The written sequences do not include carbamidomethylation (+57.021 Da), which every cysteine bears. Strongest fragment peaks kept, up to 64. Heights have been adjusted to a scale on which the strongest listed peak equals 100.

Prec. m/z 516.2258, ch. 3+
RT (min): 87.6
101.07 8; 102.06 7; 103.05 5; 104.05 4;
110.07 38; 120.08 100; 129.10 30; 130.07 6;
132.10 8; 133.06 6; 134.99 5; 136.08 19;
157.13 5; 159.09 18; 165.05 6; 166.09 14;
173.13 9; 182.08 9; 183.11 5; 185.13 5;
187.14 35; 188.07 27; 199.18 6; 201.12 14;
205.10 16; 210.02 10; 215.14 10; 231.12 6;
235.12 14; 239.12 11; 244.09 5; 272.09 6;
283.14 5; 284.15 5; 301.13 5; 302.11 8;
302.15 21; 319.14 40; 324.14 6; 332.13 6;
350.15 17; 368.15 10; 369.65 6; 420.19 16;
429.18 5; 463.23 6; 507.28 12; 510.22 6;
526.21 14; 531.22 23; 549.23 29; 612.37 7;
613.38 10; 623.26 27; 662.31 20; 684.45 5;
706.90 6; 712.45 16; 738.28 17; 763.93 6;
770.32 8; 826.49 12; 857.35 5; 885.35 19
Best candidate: DPHLCDFIETHY
Confidence: 0.99
Modifications: only the fixed ones
Molecular formula: C69H95N17O22S
Calculated monoisotopic mass: 1545.6558 Da
Explained intensity: 54%
Bond coverage: 9 of 11
Specificity: one end was not made by the enzyme
Assignments: 120.08 imm. F; 319.14 y2; 110.07 imm. H; 549.23 y4; 623.26 b5; 531.22 y4-H2O; 662.31 y5; 136.08 imm. Y; 885.35 b7; 738.28 b6; 350.15 b3; 420.19 y3; 526.21 internal HLCD; 235.12 internal PH; 239.12 internal TH; 368.15 internal ETH; 182.08 y1; 770.32 internal PHLCDF; 102.06 imm. E; 369.65 b6 2+; 463.23 b4; 510.22 prec-H2O 3+; 332.13 b3-H2O; 301.13 y2-H2O

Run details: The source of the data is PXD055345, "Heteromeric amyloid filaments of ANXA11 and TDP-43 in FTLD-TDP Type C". Sample: Homo sapiens. Recorded for this sample: material: prefrontal cortex, sarkosyl-insoluble filament extract; clinical group: FTLD-TDP type C; extract: sarkosyl-insoluble, chymotrypsin digest; fraction: 2. The enzyme used for digestion was chymotrypsin. For these measurements the instrument was Q Exactive Plus and fragmentation was done by HCD.